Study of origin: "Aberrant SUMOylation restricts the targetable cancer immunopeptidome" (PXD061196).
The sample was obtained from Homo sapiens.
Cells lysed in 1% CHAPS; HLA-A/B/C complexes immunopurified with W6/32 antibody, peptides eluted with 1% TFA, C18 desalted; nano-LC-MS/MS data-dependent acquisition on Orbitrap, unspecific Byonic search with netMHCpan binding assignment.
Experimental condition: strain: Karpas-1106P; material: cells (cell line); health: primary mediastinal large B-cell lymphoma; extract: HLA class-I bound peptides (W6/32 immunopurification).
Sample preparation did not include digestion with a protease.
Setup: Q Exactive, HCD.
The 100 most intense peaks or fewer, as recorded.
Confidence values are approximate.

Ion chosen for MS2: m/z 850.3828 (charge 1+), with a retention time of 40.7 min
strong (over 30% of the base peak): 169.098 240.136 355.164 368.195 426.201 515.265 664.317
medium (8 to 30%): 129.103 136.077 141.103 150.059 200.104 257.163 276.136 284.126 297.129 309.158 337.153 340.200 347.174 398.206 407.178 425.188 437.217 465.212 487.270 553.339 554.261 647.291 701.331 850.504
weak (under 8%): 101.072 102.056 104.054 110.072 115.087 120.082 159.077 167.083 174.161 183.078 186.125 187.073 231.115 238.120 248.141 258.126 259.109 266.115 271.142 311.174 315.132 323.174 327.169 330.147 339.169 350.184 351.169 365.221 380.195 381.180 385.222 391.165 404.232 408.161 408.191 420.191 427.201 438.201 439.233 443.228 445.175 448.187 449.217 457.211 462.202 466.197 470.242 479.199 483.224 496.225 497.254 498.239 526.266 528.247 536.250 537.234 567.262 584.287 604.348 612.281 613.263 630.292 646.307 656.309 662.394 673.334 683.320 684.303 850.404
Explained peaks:
y1 +M: 150.059
y2 +F: 297.129
y3 +Q: 425.188
y4 +A: 496.225
y5 +A: 567.262
y6 +P: 664.317
b2 +DA: 187.073
b3 +P: 284.126
b4 +A: 355.164
b5 +A: 426.201
b6 +Q: 554.261
b7 +F: 701.331
y3-H2O: 407.178
y4-NH3: 479.199
y6-NH3: 647.291
b4-H2O: 337.153
b5-H2O: 408.191
b6-H2O: 536.250
b6-NH3: 537.234
b7-H2O: 683.320
b7-NH3: 684.303
a2: 159.077
a4: 327.169
a5: 398.206
a6: 526.266
a7: 673.334
int(APA): 240.136
int(AAQ): 271.142
int(APAA): 311.174
int(AQF): 347.174
int(PAAQ): 368.195
int(PAAQF): 515.265
Q immonium: 101.072
M immonium: 104.054
F immonium: 120.082
b5 iso1: 427.201
Best match: DAPAAQFM
Conf.: almost certain
Other candidates: n/a
Molecular formula: C37H55N9O12S | Error: +7.6 ppm | Matched intensity: 62% | Order taken from the database: D1-A2